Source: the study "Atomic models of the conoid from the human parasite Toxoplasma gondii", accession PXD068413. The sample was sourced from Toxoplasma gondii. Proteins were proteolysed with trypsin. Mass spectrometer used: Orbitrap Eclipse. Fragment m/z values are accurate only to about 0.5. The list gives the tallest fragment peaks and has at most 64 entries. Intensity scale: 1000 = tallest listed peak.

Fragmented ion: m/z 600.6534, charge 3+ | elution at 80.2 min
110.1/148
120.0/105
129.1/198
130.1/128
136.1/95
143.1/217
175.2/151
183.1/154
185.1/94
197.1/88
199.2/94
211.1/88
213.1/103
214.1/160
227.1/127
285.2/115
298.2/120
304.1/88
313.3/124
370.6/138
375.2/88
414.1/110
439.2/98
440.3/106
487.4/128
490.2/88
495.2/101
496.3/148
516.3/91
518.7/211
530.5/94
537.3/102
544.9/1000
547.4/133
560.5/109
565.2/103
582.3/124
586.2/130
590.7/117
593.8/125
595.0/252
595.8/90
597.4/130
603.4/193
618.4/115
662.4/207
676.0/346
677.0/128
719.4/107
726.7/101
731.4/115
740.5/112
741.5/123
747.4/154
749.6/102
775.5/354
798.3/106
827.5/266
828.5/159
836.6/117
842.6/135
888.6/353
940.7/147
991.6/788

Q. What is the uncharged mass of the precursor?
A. 1798.938 Da, the result of (m/z minus 1.00728) times 3.

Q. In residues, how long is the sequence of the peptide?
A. It contains 15 residues.

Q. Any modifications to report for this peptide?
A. No, none to report.

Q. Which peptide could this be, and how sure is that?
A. KGYTPAELLSHLWER - high, 99%

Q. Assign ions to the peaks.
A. immonium H = 110.1; immonium Y = 136.1; y1+ = 175.2; y2+ = 304.1; b9++ = 487.4; y3+ = 490.2; b5+ = 547.4; prec-H2O+++ = 595.0; y4+ = 603.4; b6+ or y10-H2O++ = 618.4; y11++ = 676.0; y12++ = 726.7; y5+ = 740.5; b7+ = 747.4; y6+ = 827.5; y6+ M+1 = 828.5; y14++ = 836.6; y7+ = 940.7

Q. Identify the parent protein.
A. Histone lysine methyltransferase, SET, putative (TGME49_292170, S8F0I2), residues 1328 to 1342.

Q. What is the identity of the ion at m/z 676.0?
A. The ion observed at m/z 676.0 is y11++. It represents the last 11 residues (PAELLSHLWER), charge 2+.

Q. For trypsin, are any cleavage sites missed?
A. 1, after K1.